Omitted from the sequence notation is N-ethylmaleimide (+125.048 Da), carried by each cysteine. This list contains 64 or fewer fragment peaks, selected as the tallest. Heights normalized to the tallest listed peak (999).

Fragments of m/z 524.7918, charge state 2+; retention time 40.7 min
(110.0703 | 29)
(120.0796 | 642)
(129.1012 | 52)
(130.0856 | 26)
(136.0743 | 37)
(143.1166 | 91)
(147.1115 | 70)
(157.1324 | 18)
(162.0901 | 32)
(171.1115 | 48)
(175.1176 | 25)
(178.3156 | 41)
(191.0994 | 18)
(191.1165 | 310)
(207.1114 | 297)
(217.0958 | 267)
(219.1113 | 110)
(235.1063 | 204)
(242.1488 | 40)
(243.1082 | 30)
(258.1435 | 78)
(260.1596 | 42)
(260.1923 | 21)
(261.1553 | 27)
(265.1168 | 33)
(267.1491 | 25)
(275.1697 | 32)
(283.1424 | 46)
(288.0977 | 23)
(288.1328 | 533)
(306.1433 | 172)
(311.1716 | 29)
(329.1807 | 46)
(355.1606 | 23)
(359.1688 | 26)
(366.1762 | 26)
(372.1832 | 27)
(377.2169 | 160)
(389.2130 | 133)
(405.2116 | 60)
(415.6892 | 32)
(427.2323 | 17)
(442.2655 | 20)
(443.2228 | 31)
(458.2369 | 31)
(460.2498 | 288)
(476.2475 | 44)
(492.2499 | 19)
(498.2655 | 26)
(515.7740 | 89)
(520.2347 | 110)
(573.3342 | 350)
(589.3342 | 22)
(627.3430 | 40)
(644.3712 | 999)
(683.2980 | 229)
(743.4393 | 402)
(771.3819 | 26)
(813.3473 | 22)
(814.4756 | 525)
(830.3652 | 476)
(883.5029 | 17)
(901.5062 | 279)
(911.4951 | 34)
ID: FSAVAIANQK
Confidence in the match: 99%
Alternative assignments: none
PTMs: none
Formula: C47H77N13O14
Backbone bonds with an ion: 9 of 9
Observed mass: 1047.569 Da
Specificity: one end was not made by the enzyme
Marked peaks: 644.3712 is y6, 120.0796 is immonium F, 288.1328 is b3-H2O, 814.4756 is y8, 743.4393 is y7, 573.3342 is y5, 207.1114 is a2, 460.2498 is y4, 901.5062 is y9, 217.0958 is b2-H2O, 235.1063 is b2, 306.1433 is b3, 377.2169 is a4, 389.2130 is y3, 143.1166 is int(AV-CO), 258.1435 is y2-NH3, 147.1115 is y1, 405.2116 is b4, 129.1012 is y1-H2O, 171.1115 is int(AV), 329.1807 is int(SAVA), 476.2475 is b5, 627.3430 is y6-NH3, 242.1488 is int(AVA), 275.1697 is y2, 458.2369 is b5-H2O, 443.2228 is y4-NH3, 243.1082 is int(NQ), 372.1832 is y3-NH3, 130.0856 is y1-NH3, 589.3342 is b6, 883.5029 is y9-H2O

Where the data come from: Organisms in this study: Yarrowia lipolytica and Rhodotorula toruloides. Sample conditions: strain: IFO0880; material: cells; method: label-free data-dependent acquisition, Orbitrap Fusion Lumos. Protease used: trypsin. Fragmentation was done with HCD.